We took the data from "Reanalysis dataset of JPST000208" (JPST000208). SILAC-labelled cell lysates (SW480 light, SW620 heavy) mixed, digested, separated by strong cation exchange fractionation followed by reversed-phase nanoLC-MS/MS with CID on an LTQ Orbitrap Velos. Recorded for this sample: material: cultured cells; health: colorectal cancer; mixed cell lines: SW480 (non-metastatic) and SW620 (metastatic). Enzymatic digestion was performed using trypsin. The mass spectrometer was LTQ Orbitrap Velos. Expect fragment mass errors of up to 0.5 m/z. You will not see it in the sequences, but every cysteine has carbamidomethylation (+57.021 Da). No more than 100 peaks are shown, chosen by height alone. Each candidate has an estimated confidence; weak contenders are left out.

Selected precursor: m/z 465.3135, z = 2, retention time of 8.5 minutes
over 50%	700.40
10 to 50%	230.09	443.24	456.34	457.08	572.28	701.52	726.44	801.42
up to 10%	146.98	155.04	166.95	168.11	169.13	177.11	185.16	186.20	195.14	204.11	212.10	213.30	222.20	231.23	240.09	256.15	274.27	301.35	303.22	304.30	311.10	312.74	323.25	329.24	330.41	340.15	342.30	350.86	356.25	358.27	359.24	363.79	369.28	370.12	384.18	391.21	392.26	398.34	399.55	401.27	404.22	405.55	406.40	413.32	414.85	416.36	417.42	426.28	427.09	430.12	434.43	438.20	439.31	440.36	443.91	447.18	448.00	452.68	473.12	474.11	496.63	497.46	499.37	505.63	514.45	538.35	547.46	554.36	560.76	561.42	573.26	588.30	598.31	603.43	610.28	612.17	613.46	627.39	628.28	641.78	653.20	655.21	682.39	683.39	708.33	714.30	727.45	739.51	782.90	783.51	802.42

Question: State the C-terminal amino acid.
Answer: Lysine, written K.

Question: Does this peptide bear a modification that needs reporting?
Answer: No, none.

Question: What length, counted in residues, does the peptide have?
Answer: The peptide has 9 residues.

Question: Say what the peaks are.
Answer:
| m/z | ion |
|---|---|
| 204.11 | y2 +GK |
| 303.22 | y3 +V |
| 416.36 | y4 +I |
| 572.28 | y6 +VG |
| 700.40 | y7 +K |
| 350.86 | y7^2 |
| 414.85 | y8^2 +K |
| 230.09 | b2 +TK |
| 358.27 | b3 +K |
| 627.39 | b6 +VGI |
| 726.44 | b7 +V |
| 783.51 | b8 +G |
| 554.36 | y6-H2O |
| 682.39 | y7-H2O |
| 212.10 | b2-H2O |
| 439.31 | b4-H2O |
| 456.34 | p-H2O^2 |
| 359.24 | b3 13C |
| 440.36 | b4-H2O 13C |
| 573.26 | y6 13C |
| 628.28 | b6 13C |
| 701.52 | y7 13C |
| 727.45 | b7 13C |

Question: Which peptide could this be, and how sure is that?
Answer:
1. TKKVGIVGK | 99%

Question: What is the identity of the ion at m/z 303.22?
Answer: The ion y3 accounts for m/z 303.22: the last 3 residues (VGK), charge 1+.

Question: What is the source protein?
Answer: Large ribosomal subunit protein eL43 (RPL37A, P61513), residues 5 to 13.